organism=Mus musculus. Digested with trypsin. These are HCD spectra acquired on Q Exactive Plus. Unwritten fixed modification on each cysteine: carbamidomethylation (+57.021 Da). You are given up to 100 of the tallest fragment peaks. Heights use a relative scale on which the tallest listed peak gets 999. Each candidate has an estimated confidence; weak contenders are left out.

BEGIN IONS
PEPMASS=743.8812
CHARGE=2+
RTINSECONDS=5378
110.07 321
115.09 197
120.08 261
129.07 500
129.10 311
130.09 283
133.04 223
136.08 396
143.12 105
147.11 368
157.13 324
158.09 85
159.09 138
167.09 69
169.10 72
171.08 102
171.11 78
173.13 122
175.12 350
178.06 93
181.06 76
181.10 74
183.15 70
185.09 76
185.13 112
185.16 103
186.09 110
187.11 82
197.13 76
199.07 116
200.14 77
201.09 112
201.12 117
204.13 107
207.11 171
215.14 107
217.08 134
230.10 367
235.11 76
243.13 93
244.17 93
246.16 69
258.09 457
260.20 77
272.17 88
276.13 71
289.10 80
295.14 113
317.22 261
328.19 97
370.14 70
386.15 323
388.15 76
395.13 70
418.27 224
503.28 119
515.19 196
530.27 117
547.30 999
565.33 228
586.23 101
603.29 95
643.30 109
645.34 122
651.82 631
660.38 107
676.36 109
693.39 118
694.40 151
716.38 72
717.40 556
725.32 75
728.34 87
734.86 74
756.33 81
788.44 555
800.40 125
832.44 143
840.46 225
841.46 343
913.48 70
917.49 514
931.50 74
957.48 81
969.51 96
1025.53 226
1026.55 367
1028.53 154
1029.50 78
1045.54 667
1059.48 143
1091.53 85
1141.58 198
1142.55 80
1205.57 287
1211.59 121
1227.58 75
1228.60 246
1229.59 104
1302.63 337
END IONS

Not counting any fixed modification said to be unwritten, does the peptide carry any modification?
No modification to report.

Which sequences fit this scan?
AIPCQEAGLPFQR
Estimated confidence: 99%
Close rivals: none close

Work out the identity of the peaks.
120.08: Imm-F, 133.04: Imm-C(cam), 157.13: a2, 158.09: y1-NH3, 175.12: y1, 185.13: b2, 386.15: internal PCQ, 515.19: internal PCQE, 530.27: y4-NH3, 547.30: y4, 586.23: internal PCQEA, 603.29: y10²⁺, 643.30: y11-NH3²⁺, 651.82: y11²⁺, 717.40: y6, 788.44: y7, 917.49: y8, 1045.54: y9, 1205.57: y10, 1302.63: y11

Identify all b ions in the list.
b2.

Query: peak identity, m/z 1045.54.
What appears at m/z 1045.54 is y9, namely the last 9 residues (QEAGLPFQR), charge 1+.

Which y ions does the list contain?
y1, y4, y6, y7, y8, y9, y10 and y11.

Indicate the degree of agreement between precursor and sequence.
theoretical_mz=743.8772; error=+5.4 ppm.